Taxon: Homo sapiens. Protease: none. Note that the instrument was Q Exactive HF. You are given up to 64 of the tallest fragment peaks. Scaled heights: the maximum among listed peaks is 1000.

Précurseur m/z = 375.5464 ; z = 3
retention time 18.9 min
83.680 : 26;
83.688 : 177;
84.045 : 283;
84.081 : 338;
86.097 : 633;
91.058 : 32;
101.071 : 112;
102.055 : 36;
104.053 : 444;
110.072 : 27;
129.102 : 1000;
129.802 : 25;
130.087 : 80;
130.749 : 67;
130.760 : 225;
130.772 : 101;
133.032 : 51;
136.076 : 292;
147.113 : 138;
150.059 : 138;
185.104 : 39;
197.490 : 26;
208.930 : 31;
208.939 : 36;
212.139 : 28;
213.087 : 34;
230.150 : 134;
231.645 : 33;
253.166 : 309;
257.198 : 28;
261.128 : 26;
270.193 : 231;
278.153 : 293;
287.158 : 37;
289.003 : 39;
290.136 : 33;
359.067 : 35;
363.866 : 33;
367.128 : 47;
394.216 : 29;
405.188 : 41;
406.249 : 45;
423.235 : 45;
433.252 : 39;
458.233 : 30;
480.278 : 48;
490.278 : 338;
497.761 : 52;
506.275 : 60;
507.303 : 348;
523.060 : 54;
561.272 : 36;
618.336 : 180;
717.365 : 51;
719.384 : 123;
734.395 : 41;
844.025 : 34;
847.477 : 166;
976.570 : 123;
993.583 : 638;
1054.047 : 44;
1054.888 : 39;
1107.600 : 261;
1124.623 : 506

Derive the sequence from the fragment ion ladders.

The neutral mass of the precursor (m/z 375.5464, 3+) is 1123.617 Da.

Reading the y ions from the C-terminus, with water plus a proton (19.018) as the start:
y1 150.059: +131.041 = M
y2 278.153: +128.094 = K
y3 406.249: +128.096 = K
Last y -> MH+ (whole peptide): 718.38 = residues not identified by this step

Starting from a proton (1.007), the b series reads from the N-terminus:
b2 270.193: +269.186 = possibly L/I + R (order not shown)
b3 433.252: +163.059 = Y
b4 490.278: +57.026 = G
b5 618.336: +128.058 = Q
b6 719.384: +101.048 = T
b7 847.477: +128.093 = K
From: last b ion; to: whole peptide (MH+ - H2O); difference: 259.14 = possibly K + M (order not shown)

That gives (269.186 Da)YGQTKKM; these steps do not settle the rest.

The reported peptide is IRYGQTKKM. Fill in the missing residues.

IR weighs 269.185, for the gap of 269.186.
Peptide mass: 1123.617 Da (calculated).

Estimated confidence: high
What each peak is: 84.045: imm Q-NH3, 84.081: imm K-NH3, 86.097: imm L/I, 101.071: imm Q, 104.053: imm M, 136.076: imm Y, 150.059: y1, 212.139: internal TK-H2O, 230.150: internal TK, 253.166: b2-NH3, 257.198: internal KK, 261.128: y2-NH3, 270.193: b2, 278.153: y2, 406.249: y3, 433.252: b3, 490.278: b4, 497.761: y8-NH3++, 506.275: y8++, 618.336: b5, 719.384: b6, 847.477: b7, 1124.623: precursor